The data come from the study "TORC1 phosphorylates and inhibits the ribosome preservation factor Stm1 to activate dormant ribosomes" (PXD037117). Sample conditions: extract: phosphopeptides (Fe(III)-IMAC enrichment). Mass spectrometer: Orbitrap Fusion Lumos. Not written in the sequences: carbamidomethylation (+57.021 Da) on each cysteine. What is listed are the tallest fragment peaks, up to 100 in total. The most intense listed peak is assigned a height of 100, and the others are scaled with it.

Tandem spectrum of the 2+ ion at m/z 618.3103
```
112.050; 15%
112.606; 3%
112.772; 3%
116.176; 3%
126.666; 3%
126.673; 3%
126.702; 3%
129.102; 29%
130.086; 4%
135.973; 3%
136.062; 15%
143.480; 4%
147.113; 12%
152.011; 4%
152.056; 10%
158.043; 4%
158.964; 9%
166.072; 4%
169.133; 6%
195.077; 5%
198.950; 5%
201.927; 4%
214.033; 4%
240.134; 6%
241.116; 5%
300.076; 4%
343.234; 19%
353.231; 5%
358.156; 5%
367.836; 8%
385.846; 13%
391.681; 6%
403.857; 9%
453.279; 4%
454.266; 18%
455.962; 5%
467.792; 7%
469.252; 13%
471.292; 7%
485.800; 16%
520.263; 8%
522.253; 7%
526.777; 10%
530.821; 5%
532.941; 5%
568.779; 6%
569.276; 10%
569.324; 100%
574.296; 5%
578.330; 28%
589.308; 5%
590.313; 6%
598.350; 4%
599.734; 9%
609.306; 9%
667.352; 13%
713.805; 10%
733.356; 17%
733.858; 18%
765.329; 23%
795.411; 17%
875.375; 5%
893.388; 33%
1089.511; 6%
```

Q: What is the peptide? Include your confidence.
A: {"IRT(ph)AQDQPVK": "99%"}

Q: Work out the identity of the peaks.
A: y1-H2O (129.102), y1-NH3 (130.086), y1 (147.113), y3 (343.234), b3-H3PO4 (353.231), y4-H2O (453.279), y4-NH3 (454.266), y4 (471.292), p-H3PO4++ (569.324), p-H2O++ (609.306), b6-H3PO4 (667.352), b6 (765.329), b7-H3PO4 (795.411), b7-H2O (875.375), b7 (893.388), b9 (1089.511)

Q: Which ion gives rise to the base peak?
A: The m/z 569.324 peak is p-H3PO4++, meaning the whole peptide after loss of phosphoric acid.

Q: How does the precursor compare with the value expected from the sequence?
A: theoretical_mz=618.3108; error=-0.9 ppm.

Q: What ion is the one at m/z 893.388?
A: The peak at m/z 893.388 is b7: the first 7 residues (IRTAQDQ), charge 1+.

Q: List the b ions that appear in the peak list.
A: b6, b7 and b9.